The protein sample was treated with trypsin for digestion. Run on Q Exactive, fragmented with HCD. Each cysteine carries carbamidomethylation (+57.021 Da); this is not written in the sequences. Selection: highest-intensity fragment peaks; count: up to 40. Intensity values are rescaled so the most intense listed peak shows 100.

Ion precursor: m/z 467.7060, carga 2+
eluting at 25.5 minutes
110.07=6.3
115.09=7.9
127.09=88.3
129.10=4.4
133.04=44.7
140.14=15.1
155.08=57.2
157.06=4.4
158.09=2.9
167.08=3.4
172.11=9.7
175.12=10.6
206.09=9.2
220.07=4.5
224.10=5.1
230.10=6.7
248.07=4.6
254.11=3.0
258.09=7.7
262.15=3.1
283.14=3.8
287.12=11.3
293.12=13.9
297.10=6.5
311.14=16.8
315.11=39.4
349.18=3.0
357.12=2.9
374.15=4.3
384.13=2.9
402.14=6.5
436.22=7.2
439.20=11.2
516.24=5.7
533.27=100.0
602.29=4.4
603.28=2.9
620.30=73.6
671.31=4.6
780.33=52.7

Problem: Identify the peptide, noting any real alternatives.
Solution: GPCSPSSSR
Probability correct: 0.99
Could also be: n/a

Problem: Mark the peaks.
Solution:
175.12 y1
262.15 y2
349.18 y3
436.22 y4
533.27 y5
620.30 y6
780.33 y7
439.20 y8++
155.08 b2
315.11 b3
402.14 b4
158.09 y1-NH3
516.24 y5-NH3
602.29 y6-H2O
603.28 y6-NH3
297.10 b3-H2O
384.13 b4-H2O
127.09 a2
287.12 a3
374.15 a4
220.07 internal-CS-CO
230.10 internal-PC-CO
248.07 internal-CS
258.09 internal-PC
133.04 imm(C(cam))

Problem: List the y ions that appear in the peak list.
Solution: y1, y2, y3, y4, y5, y6, y7 and y8.